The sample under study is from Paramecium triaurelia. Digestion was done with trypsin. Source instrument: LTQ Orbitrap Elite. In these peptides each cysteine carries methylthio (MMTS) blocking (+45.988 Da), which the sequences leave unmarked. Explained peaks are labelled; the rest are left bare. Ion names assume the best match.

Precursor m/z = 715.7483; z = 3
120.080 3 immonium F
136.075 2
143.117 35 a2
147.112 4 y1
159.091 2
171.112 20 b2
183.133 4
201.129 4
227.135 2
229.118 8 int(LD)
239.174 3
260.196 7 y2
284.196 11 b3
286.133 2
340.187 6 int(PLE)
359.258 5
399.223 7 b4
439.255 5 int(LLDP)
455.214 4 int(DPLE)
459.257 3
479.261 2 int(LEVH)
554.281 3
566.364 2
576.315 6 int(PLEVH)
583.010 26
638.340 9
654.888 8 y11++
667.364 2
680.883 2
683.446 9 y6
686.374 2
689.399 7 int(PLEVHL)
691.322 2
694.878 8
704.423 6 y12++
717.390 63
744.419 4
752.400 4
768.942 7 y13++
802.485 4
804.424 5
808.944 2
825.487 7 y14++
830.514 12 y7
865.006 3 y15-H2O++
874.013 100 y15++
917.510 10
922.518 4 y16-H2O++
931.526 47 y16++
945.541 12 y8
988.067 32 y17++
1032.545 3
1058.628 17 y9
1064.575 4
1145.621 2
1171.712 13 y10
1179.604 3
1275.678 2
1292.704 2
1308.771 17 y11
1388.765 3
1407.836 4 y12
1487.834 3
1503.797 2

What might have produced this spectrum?
GLLDPLEVHLLDFPNIVIK
Reliability: 0.99

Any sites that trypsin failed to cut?
No missed sites.